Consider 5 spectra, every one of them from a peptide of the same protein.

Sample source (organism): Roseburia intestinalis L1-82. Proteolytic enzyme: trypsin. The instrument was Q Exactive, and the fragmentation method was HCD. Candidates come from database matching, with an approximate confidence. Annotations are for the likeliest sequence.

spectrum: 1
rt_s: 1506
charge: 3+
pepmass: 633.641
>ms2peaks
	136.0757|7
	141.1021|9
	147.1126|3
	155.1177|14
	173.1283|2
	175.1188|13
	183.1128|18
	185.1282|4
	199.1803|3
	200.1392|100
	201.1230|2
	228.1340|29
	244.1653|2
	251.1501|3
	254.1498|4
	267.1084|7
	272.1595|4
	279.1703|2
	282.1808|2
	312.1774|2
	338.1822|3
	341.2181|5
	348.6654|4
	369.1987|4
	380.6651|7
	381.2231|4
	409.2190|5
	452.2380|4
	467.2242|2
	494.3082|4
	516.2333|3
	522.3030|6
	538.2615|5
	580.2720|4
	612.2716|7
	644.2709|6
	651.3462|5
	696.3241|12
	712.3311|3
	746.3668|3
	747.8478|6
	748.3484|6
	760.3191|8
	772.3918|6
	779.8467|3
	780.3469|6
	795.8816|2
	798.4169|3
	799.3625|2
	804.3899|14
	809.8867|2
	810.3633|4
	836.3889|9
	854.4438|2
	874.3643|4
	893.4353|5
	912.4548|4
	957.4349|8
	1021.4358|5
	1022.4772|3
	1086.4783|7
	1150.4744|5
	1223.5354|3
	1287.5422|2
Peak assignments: y1 +R at 175.1188 | y2 +H at 312.1774 | y3 +G at 369.1987 | y4 +M(+15.99) at 516.2333 | y6 +PM(+15.99) at 760.3191 | y6++ at 380.6651 | y7 +N at 874.3643 | y8 +F at 1021.4358 | y9 +E at 1150.4744 | y10 +H at 1287.5422 | y10++ at 644.2709 | y13++ +ASL at 779.8467 | y14++ +I at 836.3889 | b2 +NI at 228.1340 | b3 +I at 341.2181 | y4-CH4SO at 452.2380 | y6-CH4SO at 696.3241 | y6-CH4SO++ at 348.6654 | y7-CH4SO at 810.3633 | y8-CH4SO at 957.4349 | y9-CH4SO at 1086.4783 | y10-CH4SO at 1223.5354 | y10-CH4SO++ at 612.2716 | y13-CH4SO++ at 747.8478 | y14-CH4SO++ at 804.3899 | a2 at 200.1392 | internal SL-CO at 173.1283 | internal SL-H2O at 183.1128 | internal IA at 185.1282 | internal SL at 201.1230 | internal LH at 251.1501 | internal IAS-H2O at 254.1498 | internal HE at 267.1084 | internal IAS at 272.1595 | internal SLH at 338.1822 | internal ASLH at 409.2190 | internal SLHE at 467.2242 | y13-CH4SO++ iso1 at 748.3484 | y13++ iso1 at 780.3469
Candidate sequences:
1) NIIASLHEFNPM(+15.99)M(+15.99)GHR: 99%

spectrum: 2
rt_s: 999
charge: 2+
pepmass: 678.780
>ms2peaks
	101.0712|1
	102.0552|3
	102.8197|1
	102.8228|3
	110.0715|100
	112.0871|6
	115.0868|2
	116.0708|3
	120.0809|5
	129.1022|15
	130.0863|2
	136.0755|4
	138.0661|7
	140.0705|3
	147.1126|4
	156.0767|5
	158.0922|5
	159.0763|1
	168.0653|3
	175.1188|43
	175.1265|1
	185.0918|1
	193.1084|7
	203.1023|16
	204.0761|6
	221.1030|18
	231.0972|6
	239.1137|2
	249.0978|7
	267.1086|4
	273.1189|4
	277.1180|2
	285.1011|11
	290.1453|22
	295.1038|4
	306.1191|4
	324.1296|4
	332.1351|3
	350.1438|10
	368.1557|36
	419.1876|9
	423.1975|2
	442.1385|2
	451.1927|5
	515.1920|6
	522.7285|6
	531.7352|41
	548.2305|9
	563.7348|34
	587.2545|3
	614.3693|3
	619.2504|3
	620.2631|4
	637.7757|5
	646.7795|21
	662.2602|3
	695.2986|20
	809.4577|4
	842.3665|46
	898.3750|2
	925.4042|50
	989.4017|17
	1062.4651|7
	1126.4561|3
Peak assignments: y1 +R at 175.1188 | y2 +D at 290.1453 | y3 +E at 419.1876 | y4 +E at 548.2305 | y5 +F at 695.2986 | y6 +F at 842.3665 | y7 +M(+15.99) at 989.4017 | y8 +H at 1126.4561 | y8++ at 563.7348 | b2 +TE at 231.0972 | b3 +H at 368.1557 | b4 +M(+15.99) at 515.1920 | b5 +F at 662.2602 | y1-NH3 at 158.0922 | y2-NH3 at 273.1189 | y7-CH4SO at 925.4042 | y8-CH4SO at 1062.4651 | y8-CH4SO++ at 531.7352 | y9-H2O++ at 619.2504 | b3-H2O at 350.1438 | b4-CH4SO at 451.1927 | a2 at 203.1023 | precursor-CH4SO++ at 646.7795 | internal EH-CO at 239.1137 | internal EH-H2O at 249.0978 | internal EH at 267.1086 | internal FE at 277.1180 | internal HM(+15.99) at 285.1011 | imm. E at 102.0552 | imm. H at 110.0715 | imm. R-NH3 at 112.0871 | imm. F at 120.0809
Candidate sequences:
1) TEHM(+15.99)FFEEDR: 99%

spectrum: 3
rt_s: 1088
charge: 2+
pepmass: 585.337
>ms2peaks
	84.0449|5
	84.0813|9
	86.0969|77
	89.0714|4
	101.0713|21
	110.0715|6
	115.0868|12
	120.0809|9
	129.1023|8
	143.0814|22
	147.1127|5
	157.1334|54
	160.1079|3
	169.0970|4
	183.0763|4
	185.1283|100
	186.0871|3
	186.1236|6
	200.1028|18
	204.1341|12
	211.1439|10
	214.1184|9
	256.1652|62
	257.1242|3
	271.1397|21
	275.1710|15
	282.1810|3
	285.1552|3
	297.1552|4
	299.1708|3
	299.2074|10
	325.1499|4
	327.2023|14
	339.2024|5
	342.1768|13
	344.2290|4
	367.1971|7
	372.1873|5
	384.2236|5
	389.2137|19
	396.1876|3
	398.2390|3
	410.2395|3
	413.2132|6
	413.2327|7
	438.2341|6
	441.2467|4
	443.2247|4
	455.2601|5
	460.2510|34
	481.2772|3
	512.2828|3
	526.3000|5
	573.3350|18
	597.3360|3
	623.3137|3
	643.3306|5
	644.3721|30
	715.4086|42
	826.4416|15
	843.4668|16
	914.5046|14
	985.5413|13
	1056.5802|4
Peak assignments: y1 +K at 147.1127 | y2 +G at 204.1341 | y3 +A at 275.1710 | y4 +N at 389.2137 | y5 +A at 460.2510 | y6 +I at 573.3350 | y7 +A at 644.3721 | y8 +A at 715.4086 | y9 +Q at 843.4668 | y10 +A at 914.5046 | y11 +A at 985.5413 | y12 +A at 1056.5802 | b2 +LA at 185.1283 | b3 +A at 256.1652 | b4 +A at 327.2023 | b5 +Q at 455.2601 | b6 +A at 526.3000 | b7 +A at 597.3360 | y1-H2O at 129.1023 | y2-H2O at 186.1236 | y4-NH3 at 372.1873 | y5-NH3 at 443.2247 | y9-NH3 at 826.4416 | b5-NH3 at 438.2341 | a2 at 157.1334 | a4 at 299.2074 | internal AA-CO at 115.0868 | internal AA at 143.0814 | internal AN at 186.0871 | internal AQ at 200.1028 | internal AAA at 214.1184 | internal ANA at 257.1242 | internal AAQ at 271.1397 | internal IAN at 299.1708 | internal AAAQ at 342.1768 | internal QAAI at 384.2236 | imm. Q-NH3 at 84.0449 | imm. K-NH3 at 84.0813 | imm. L/I at 86.0969 | imm. Q at 101.0713
Candidate sequences:
1) LAAAQAAIANAGK: 99%

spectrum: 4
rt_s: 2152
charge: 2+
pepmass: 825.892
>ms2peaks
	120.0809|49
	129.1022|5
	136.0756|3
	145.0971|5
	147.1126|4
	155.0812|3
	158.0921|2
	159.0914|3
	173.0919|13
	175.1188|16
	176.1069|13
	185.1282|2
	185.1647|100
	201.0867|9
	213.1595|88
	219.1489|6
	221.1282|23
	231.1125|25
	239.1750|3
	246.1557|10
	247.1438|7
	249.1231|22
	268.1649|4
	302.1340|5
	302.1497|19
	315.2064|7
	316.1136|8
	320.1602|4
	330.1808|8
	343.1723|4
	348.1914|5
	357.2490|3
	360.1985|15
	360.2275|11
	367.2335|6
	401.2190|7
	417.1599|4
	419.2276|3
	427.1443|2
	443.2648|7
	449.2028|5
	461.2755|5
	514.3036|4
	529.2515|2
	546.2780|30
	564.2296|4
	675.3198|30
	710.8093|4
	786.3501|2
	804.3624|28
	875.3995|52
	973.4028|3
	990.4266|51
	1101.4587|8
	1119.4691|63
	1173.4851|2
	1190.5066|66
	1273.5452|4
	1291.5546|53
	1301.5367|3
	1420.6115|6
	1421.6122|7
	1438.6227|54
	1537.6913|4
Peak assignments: y1 +R at 175.1188 | y2 +A at 246.1557 | y3 +N at 360.1985 | y4 +W at 546.2780 | y5 +E at 675.3198 | y6 +E at 804.3624 | y7 +A at 875.3995 | y8 +D at 990.4266 | y9 +E at 1119.4691 | y10 +A at 1190.5066 | y11 +T at 1291.5546 | y12 +F at 1438.6227 | y13 +V at 1537.6913 | b2 +IV at 213.1595 | b3 +F at 360.2275 | b4 +T at 461.2755 | y1-NH3 at 158.0921 | y3-NH3 at 343.1723 | y4-NH3 at 529.2515 | y6-H2O at 786.3501 | y8-NH3 at 973.4028 | y9-H2O at 1101.4587 | y10-NH3 at 1173.4851 | y11-H2O at 1273.5452 | y12-H2O at 1420.6115 | y12-H2O++ at 710.8093 | b4-H2O at 443.2648 | b5-H2O at 514.3036 | a2 at 185.1647 | internal TA-CO at 145.0971 | internal TA-H2O at 155.0812 | internal TA at 173.0919 | internal AE at 201.0867 | internal VF-CO at 219.1489 | internal FT-CO at 221.1282 | internal FT-H2O at 231.1125 | internal VF at 247.1438 | internal FT at 249.1231 | internal TAE at 302.1340 | internal FTA-H2O at 302.1497 | internal AED at 316.1136 | internal FTA at 320.1602 | internal VFT-H2O at 330.1808 | internal VFT at 348.1914 | internal TAED at 417.1599 | internal VFTA at 419.2276 | internal FTAE at 449.2028 | imm. F at 120.0809 | imm. W at 159.0914 | y12-H2O iso1 at 1421.6122
Candidate sequences:
1) IVFTAEDAEEWNAR: 99%

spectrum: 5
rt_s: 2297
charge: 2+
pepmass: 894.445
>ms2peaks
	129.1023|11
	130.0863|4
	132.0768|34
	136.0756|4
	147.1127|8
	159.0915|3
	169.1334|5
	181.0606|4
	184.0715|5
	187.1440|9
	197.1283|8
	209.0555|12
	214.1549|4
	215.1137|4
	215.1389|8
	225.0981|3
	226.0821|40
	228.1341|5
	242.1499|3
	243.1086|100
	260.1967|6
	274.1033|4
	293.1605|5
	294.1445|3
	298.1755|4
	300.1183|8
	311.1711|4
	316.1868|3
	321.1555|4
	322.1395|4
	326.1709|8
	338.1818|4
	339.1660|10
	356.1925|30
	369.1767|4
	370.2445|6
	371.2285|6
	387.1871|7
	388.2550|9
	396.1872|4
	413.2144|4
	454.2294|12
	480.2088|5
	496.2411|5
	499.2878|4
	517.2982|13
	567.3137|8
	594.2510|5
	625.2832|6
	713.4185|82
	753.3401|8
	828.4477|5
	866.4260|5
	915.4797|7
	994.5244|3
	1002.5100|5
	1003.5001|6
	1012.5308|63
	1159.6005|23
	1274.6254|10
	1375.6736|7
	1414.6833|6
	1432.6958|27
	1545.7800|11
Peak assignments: y1 +K at 147.1127 | y2 +L at 260.1967 | y3 +Q at 388.2550 | y4 +E at 517.2982 | y6 +PV at 713.4185 | y7 +D at 828.4477 | y8 +S at 915.4797 | y9 +P at 1012.5308 | y10 +F at 1159.6005 | y11 +D at 1274.6254 | y12 +T at 1375.6736 | y13 +G at 1432.6958 | y14 +L at 1545.7800 | b2 +NQ at 243.1086 | b3 +L at 356.1925 | b4 +G at 413.2144 | y1-H2O at 129.1023 | y1-NH3 at 130.0863 | y3-H2O at 370.2445 | y3-NH3 at 371.2285 | y4-H2O at 499.2878 | y9-H2O at 994.5244 | y13-H2O at 1414.6833 | b2-H2O at 225.0981 | b2-NH3 at 226.0821 | b3-H2O at 338.1818 | b3-NH3 at 339.1660 | b4-NH3 at 396.1872 | a2 at 215.1137 | internal PV-CO at 169.1334 | internal PV at 197.1283 | internal QL-CO at 214.1549 | internal QL at 242.1499 | internal GTD at 274.1033 | internal PSD at 300.1183 | internal PVE at 326.1709 | internal LGTD at 387.1871 | internal PVEQ at 454.2294 | internal PSDPV at 496.2411 | internal PVEQL at 567.3137 | internal PSDPVE at 625.2832
Candidate sequences:
1) NQLGTDFPSDPVEQLK: 99%

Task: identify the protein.
Pyruvate, phosphate dikinase (ppdK, A0AAQ2UFV3).

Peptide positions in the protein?
NQLGTDFPSDPVEQLK (193-208), IVFTAEDAEEWNAR (410-423), TEHMFFEEDR (565-574), NIIASLHEFNPMMGHR (653-668), LAAAQAAIANAGK (868-880).

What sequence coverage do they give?
8% coverage, from 69 of 880 residues.